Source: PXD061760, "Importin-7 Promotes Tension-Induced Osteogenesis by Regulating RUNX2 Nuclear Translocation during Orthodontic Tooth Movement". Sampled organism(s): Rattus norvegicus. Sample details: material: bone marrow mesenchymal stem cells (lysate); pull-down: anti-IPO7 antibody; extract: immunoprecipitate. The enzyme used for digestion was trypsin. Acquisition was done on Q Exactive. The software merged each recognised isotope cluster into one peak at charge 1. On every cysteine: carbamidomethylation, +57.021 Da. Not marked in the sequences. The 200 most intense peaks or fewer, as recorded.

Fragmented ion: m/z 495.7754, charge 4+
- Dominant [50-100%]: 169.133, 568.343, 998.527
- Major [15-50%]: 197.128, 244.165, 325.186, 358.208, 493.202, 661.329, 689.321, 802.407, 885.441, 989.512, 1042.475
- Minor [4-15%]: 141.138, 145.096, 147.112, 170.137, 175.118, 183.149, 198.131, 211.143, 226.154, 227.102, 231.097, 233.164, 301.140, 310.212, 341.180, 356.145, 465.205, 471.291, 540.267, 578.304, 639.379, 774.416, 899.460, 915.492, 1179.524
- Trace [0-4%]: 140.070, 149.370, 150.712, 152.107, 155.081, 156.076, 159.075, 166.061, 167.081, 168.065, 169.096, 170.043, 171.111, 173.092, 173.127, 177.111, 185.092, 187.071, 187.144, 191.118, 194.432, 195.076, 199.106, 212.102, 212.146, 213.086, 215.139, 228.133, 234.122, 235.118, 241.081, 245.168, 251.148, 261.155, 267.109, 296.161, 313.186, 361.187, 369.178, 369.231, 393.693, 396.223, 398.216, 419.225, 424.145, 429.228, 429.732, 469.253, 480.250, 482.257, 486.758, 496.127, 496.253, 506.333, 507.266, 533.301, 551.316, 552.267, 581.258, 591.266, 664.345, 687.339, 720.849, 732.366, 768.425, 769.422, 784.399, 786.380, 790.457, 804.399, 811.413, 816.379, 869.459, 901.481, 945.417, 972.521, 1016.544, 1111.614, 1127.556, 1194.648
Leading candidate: (+26.02)-VAPEEHPVLLTEAPLNPK
Confidence in the match: 0.90
Modified residues: an acetaldehyde adduct on the N-terminus | Matched intensity: 65% | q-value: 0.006 | Residues the ladder does not order: V1-A2, P3-E5
Identified fragments:
mz,ion
147.112,y1+
169.096,int. AP
169.133,a2+
170.137,a2+ M+1
183.149,int. PL-CO
187.144,int. LT-CO
197.128,b2+
198.131,b2+ M+1
199.106,int. PE-CO
211.143,int. PL
212.102,int. NP
212.146,int. PL M+1
213.086,int. TE-H2O
215.139,int. LT
226.154,y2-H2O+
227.102,int. PE
228.133,int. LN
231.097,int. TE
235.118,int. HP
244.165,y2+
245.168,y2+ M+1
267.109,int. EH
310.212,int. PVL
325.186,int. PLN
341.180,y3-NH3+
356.145,int. PEE
358.208,y3+
393.693,b7++
396.223,int. APLN
471.291,y4+
493.202,int. PEEH
551.316,y5-NH3+
552.267,b5+
568.343,y5+
639.379,y6+
661.329,a6+
689.321,b6+
768.425,y7+
786.380,b7+
869.459,y8+
885.441,b8+
998.527,b9+
1111.614,b10+
1194.648,b11-H2O+